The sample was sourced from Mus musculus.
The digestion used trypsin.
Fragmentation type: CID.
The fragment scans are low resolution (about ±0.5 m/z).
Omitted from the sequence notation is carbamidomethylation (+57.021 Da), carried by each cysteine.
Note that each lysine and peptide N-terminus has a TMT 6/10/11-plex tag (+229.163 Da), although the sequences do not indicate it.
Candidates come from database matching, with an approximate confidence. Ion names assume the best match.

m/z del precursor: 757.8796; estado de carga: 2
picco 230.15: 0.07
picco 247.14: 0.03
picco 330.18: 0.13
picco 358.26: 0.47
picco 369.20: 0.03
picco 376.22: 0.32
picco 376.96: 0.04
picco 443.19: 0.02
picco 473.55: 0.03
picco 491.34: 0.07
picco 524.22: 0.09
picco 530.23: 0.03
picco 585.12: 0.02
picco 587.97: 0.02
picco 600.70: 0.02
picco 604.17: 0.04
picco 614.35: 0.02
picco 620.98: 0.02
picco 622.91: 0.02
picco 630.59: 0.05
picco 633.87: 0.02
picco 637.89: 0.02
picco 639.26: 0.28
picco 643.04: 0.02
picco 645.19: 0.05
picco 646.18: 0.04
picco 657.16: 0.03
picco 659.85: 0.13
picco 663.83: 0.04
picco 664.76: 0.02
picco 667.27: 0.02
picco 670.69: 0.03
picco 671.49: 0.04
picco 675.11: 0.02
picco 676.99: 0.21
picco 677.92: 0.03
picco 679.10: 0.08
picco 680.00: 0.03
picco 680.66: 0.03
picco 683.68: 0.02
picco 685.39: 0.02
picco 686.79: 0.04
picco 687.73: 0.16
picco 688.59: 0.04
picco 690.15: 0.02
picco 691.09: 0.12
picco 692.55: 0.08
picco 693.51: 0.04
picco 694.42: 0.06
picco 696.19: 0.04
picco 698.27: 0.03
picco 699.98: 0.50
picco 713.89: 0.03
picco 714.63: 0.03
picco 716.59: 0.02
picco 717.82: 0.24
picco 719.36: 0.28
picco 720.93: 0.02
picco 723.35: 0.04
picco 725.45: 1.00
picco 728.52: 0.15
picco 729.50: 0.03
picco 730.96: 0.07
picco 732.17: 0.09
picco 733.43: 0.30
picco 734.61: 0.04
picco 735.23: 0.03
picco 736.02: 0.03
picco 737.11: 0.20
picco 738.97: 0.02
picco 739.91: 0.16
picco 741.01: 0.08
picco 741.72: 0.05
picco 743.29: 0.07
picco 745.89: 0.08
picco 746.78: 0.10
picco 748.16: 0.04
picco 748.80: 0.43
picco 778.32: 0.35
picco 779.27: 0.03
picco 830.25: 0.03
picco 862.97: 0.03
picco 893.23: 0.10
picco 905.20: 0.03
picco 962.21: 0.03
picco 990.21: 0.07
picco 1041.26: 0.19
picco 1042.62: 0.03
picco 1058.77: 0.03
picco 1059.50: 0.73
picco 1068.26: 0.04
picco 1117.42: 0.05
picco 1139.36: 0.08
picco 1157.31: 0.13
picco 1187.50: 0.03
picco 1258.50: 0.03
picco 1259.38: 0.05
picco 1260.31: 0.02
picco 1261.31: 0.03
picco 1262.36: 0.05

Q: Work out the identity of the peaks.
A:
  376.22 y1
  691.09 y4
  778.32 y5
  1157.31 y8
  737.11 b4
  1139.36 b8
  962.21 y7-98
  1059.50 y8-98
  524.22 b3-98
  639.26 b4-98
  1041.26 b8-98
  330.18 a1
  358.26 b1 or y1-18
  893.23 y6 or b6-18
  748.80 precursor-18^2+
  779.27 y5 13C

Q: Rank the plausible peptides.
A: QPS[+79.9663]DSSIDK [0.98]

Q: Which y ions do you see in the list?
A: y1, y4, y5 and y8.

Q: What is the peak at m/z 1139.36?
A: At m/z 1139.36: b8, corresponding to the first 8 residues (QPSDSSID), charge 1+.

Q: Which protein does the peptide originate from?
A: Huntingtin (Htt, P42859), residues 618 to 626.